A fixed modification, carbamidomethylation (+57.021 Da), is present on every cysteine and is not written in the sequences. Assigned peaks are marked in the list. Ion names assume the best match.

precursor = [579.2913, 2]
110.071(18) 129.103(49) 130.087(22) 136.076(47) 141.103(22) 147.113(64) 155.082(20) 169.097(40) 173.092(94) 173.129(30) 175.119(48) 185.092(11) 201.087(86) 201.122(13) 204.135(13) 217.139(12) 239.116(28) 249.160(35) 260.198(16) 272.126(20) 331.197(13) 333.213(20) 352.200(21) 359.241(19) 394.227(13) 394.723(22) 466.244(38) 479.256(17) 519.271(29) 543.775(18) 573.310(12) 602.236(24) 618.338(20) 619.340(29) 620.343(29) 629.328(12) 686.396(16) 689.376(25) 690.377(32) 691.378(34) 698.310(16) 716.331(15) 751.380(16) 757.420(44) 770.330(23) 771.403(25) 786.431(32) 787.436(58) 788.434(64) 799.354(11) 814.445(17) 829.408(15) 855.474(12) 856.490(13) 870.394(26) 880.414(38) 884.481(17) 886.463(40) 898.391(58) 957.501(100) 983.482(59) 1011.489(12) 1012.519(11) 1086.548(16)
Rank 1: not identified

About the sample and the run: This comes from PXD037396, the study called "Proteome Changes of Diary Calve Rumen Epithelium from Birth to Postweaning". The biological material was derived from Bos taurus. Conditions of this sample: strain: Holstein; material: rumen epithelium. Protein digestion was performed with trypsin. Fragmentation by HCD; spectra measured on Q Exactive HF.